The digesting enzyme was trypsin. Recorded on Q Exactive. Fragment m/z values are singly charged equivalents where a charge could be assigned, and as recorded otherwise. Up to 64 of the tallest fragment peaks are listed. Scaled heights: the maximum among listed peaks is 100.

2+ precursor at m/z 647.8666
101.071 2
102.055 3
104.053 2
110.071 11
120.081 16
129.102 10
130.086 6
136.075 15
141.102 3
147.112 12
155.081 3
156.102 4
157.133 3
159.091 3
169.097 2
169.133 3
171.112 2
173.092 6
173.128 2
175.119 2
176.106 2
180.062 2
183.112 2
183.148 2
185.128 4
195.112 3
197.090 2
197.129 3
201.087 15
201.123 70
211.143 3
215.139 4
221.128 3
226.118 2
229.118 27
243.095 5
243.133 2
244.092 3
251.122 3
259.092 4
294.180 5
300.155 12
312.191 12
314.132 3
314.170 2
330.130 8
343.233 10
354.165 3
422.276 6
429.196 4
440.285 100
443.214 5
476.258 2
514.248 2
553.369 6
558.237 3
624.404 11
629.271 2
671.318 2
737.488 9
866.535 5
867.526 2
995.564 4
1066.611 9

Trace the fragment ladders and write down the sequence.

The precursor m/z of 647.8666 at charge 2+ translates to a neutral mass of 1293.719 Da.

With water plus a proton (19.018) as the starting point, the y ladder from the C-terminus reads:
y1 147.112: +128.094 = K
y3 343.233: +196.121 = possibly P + V (order not shown)
y4 440.285: +97.052 = P
y5 553.369: +113.084 = L/I
y6 624.404: +71.035 = A
y7 737.488: +113.084 = L/I
y8 866.535: +129.047 = E
y10 1066.611: +200.076 = possibly A + E (order not shown)
Interval from the last y ion to the full peptide (MH+): 228.11 = possibly D + L/I, or E + V (order not shown)

Stepping through the b ions from the N-terminus, beginning from a proton (1.007):
b2 229.118: +228.111 = possibly D + L/I, or E + V, or M + P (order not shown)
b3 300.155: +71.037 = A
b4 429.196: +129.041 = E
b5 558.237: +129.041 = E
b6 671.318: +113.081 = L/I

These steps get as far as <228.111>AEELALP<196.121>K, leaving the gaps open. I and L are not distinguished.

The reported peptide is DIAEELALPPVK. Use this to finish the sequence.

228.111 = DI (calculated 228.111)
196.121 = PV (calculated 196.121)
The whole peptide comes to 1293.718 Da, against 1293.719 measured.

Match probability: 0.99
Fragment matches: y1 at 147.112, y3 at 343.233, y4 at 440.285, y5 at 553.369, y6 at 624.404, y7 at 737.488, y8 at 866.535, y10 at 1066.611, b2 at 229.118, b3 at 300.155, b4 at 429.196, b5 at 558.237, b6 at 671.318, y1-18 at 129.102, y1-17 at 130.086, y4-18 at 422.276, a2 at 201.123, internal-IA-28 at 157.133, internal-PV-28 at 169.133, internal-AE-28 at 173.092, internal-LP-28 at 183.148, internal-IA at 185.128, internal-PP at 195.112, internal-PV at 197.129, internal-AE at 201.087, internal-LP at 211.143, internal-EL-28 at 215.139, internal-EL at 243.133, internal-EE at 259.092, internal-PPV at 294.180, internal-IAE at 314.170, internal-AEE at 330.130, internal-IAEE at 443.214, immonium E at 102.055